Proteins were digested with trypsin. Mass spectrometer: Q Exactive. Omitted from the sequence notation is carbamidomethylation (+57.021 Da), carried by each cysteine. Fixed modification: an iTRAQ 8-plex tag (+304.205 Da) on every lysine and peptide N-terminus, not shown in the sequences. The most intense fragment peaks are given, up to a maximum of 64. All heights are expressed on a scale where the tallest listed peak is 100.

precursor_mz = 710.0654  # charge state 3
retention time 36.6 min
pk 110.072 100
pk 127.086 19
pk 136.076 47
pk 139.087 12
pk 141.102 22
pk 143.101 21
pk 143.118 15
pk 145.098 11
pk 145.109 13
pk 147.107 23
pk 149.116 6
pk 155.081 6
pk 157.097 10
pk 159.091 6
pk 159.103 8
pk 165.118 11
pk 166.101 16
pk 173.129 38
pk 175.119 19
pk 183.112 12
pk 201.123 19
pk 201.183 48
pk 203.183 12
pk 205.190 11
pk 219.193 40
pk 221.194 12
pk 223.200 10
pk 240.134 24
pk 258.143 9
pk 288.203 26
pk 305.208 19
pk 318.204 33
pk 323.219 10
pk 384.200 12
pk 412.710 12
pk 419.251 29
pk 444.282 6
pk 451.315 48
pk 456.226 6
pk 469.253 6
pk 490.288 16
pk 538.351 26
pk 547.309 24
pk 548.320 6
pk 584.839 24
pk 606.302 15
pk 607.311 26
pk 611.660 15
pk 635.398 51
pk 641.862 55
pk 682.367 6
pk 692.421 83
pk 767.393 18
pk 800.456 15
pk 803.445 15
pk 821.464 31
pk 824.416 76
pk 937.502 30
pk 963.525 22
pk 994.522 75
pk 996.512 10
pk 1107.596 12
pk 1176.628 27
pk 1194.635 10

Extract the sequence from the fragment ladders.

The precursor ion at m/z 710.0654 carries charge 3+, so its neutral mass is 2127.174 Da.

y series, read from the C-terminus, starting from water plus a proton (19.018):
y1 451.315: +432.297 = K(+304.21)
y2 538.351: +87.036 = S
y3 635.398: +97.047 = P
y4 692.421: +57.023 = G
y5 821.464: +129.043 = E
Mass difference, last y ion to MH+: 1306.72 = unidentified residues

With a proton (1.007) as the starting point, the b ladder from the N-terminus reads:
b1 419.251: +418.244 = N with the terminal +304.21
b2 490.288: +71.037 = A
b3 547.309: +57.021 = G
b5 767.393: +220.084 = a gap that could be G + Y
b6 824.416: +57.023 = G
b7 937.502: +113.086 = L/I
b8 994.522: +57.020 = G
b9 1107.596: +113.074 = L/I
b10 1194.635: +87.039 = S

Joining the ladders at b 1194.635 and y 821.464: 113.09 = L/I

Combined: NAG(220.084 Da)GLGLSLEGPSK. These steps give only the mass of each gap. I and L are not distinguished.

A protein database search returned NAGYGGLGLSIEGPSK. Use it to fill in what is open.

220.084 = YG (calculated 220.085)
The whole peptide comes to 2127.179 Da, against 2127.174 measured.

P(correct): 0.99
Fragment ions: 451.315 is y1, 538.351 is y2, 635.398 is y3, 318.204 is y3++, 692.421 is y4, 821.464 is y5, 419.251 is b1, 490.288 is b2, 547.309 is b3, 767.393 is b5, 824.416 is b6, 937.502 is b7, 994.522 is b8, 1107.596 is b9, 1194.635 is b10, 803.445 is y5-H2O, 1176.628 is b10-H2O, 127.086 is internal-GP-CO, 155.081 is internal-GP, 173.129 is internal-LS-CO, 183.112 is internal-LS-H2O, 201.123 is internal-LS, 240.134 is internal-GLS-H2O, 258.143 is internal-GLS, 136.076 is immonium Y, 305.208 is intact tag